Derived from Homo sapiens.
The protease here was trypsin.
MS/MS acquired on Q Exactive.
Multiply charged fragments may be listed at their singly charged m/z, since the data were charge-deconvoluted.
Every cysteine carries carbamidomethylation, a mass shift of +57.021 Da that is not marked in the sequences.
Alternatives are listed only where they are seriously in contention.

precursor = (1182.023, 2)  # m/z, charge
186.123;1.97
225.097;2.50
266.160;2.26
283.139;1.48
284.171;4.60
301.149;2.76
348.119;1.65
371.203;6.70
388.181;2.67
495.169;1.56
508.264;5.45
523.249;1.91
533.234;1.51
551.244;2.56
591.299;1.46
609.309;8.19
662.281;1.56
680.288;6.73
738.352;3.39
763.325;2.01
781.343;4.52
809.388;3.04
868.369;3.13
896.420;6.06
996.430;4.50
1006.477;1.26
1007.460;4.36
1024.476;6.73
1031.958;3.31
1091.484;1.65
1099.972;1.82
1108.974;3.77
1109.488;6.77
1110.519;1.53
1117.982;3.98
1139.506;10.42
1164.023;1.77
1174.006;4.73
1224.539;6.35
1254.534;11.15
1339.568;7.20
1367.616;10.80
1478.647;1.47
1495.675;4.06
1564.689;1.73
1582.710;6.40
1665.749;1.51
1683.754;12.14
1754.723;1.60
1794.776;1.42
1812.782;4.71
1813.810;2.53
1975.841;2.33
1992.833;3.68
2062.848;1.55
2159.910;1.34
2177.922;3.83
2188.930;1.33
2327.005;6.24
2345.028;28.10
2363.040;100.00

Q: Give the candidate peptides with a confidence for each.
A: GKDSYETSQLDDQSAETHSHK
Est. probability: 0.99

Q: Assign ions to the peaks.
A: 186.123 -> b2, 225.097 -> int HS, 266.160 -> y2-H2O, 283.139 -> b3-H2O, 284.171 -> y2, 301.149 -> b3, 371.203 -> y3, 388.181 -> b4, 495.169 -> int DSYE, 508.264 -> y4, 523.249 -> a5, 533.234 -> b5-H2O, 551.244 -> b5, 591.299 -> y5-H2O, 609.309 -> y5, 662.281 -> b6-H2O, 680.288 -> b6, 738.352 -> y6, 763.325 -> b7-H2O, 781.343 -> b7, 809.388 -> y7, 868.369 -> b8, 896.420 -> y8, 996.430 -> b9, 1006.477 -> y9-H2O, 1007.460 -> y9-NH3, 1024.476 -> y9, 1031.958 -> y18++, 1091.484 -> b10-H2O, 1099.972 -> b20-H2O++, 1108.974 -> b20++, 1139.506 -> y10, 1224.539 -> b11, 1254.534 -> y11, 1339.568 -> b12, 1367.616 -> y12, 1478.647 -> y13-NH3, 1495.675 -> y13, 1564.689 -> y14-H2O, 1582.710 -> y14, 1665.749 -> y15-H2O, 1683.754 -> y15, 1754.723 -> b16, 1794.776 -> y16-H2O, 1812.782 -> y16, 1975.841 -> y17, 1992.833 -> b18, 2062.848 -> b19-NH3, 2159.910 -> y19-H2O, 2177.922 -> y19, 2363.040 -> parent

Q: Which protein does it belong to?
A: Osteopontin (SPP1, P10451), residues 221 to 241.